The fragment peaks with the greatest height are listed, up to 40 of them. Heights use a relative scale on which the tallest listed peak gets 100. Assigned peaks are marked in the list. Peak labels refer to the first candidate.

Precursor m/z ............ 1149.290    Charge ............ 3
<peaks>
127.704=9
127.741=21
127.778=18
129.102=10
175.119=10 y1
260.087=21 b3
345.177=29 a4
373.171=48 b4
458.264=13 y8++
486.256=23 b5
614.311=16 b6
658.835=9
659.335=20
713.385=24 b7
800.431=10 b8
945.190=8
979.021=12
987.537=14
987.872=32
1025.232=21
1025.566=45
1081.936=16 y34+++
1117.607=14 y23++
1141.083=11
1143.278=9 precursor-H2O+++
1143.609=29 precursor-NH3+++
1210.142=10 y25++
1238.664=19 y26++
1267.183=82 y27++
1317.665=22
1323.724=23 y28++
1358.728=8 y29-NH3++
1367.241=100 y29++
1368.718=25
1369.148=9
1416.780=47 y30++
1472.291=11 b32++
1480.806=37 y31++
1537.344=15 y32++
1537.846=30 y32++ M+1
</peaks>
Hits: {"SDGIIQVSIGGGKFASGSSVGNSALGAIVLAEATRR": "highly likely, 90%"}
Calculated monoisotopic mass: 3444.8325 Da
Share of listed intensity explained: 69%
Cleavages seen: 14 of 35
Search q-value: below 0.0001
Order not fixed by the main ion series: S1-D2, G12-K13, F14-I28, V29-E32, A33-R35

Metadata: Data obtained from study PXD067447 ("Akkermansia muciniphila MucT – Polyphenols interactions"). The specimen is from Akkermansia muciniphila ATCC BAA-835. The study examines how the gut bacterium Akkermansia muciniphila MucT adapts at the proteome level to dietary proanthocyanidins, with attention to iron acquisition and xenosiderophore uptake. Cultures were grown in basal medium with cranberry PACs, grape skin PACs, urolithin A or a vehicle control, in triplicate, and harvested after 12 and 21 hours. For digestion, trypsin was used. These are HCD spectra acquired on Orbitrap Exploris 480.